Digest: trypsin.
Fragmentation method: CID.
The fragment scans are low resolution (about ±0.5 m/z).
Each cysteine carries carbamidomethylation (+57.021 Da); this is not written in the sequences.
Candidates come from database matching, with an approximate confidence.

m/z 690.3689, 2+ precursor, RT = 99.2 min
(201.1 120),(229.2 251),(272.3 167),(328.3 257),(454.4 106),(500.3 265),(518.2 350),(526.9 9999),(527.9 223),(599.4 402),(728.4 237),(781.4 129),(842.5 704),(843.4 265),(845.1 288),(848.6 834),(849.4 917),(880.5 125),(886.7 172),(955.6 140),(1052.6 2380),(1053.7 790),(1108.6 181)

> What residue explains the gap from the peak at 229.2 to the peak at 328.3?
With a residue mass of 99.1, valine (V) matches the gap of 99.1.

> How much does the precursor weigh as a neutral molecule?
1378.723 Da, from (m/z − 1.00728) × 2.

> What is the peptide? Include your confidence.
DLVPLNEVNNPR
Probability correct: 0.99
Alternatives: none found

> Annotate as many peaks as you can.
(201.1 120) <none>,(229.2 251) <b2>,(272.3 167) <y2>,(328.3 257) <b3>,(454.4 106) <none>,(500.3 265) <y4>,(518.2 350) <none>,(526.9 9999) <y9^2>,(527.9 223) <none>,(599.4 402) <y5>,(728.4 237) <y6>,(781.4 129) <b7>,(842.5 704) <y7>,(843.4 265) <y7 isotope>,(845.1 288) <none>,(848.6 834) <none>,(849.4 917) <none>,(880.5 125) <b8>,(886.7 172) <none>,(955.6 140) <y8>,(1052.6 2380) <y9>,(1053.7 790) <y9 isotope>,(1108.6 181) <b10>

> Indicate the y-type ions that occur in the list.
y2, y4, y5, y6, y7, y8 and y9.

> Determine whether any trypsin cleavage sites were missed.
No, none.